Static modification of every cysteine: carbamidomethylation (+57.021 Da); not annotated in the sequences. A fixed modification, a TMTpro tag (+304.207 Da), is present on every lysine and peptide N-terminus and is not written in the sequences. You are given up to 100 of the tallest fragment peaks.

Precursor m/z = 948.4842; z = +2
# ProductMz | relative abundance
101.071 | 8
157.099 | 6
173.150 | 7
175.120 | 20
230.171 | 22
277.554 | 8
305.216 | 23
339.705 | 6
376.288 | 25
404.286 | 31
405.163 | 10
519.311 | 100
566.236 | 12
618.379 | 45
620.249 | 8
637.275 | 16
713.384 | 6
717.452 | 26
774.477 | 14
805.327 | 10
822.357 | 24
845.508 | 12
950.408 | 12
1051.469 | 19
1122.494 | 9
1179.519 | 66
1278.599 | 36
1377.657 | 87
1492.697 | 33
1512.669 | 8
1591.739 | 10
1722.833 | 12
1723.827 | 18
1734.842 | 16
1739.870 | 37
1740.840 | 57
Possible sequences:
- VDVVGATQGQAGSCSR: 99%
PTMs: only the fixed ones
Calculated mass: 1894.9492 Da
Precursor mass error: +2.5 ppm
Backbone bonds with an ion: 11 of 15
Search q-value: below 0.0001
Protein's organism: Mus musculus
Fragment assignments:
  101.071 imm(Q)
  157.099 int VG
  175.120 y1
  305.216 whole tag
  376.288 a1
  404.286 b1
  405.163 y3-NH3
  519.311 b2
  566.236 y5
  618.379 b3
  620.249 y6-NH3
  637.275 y6
  717.452 b4
  774.477 b5
  805.327 y8-NH3
  822.357 y8
  845.508 b6
  950.408 y9
  1051.469 y10
  1122.494 y11
  1179.519 y12
  1278.599 y13
  1377.657 y14
  1492.697 y15

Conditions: Source species: Mus musculus. Conditions of this sample: material: medial prefrontal cortex. Proteins were digested with trypsin. Instrument = Orbitrap Fusion Lumos.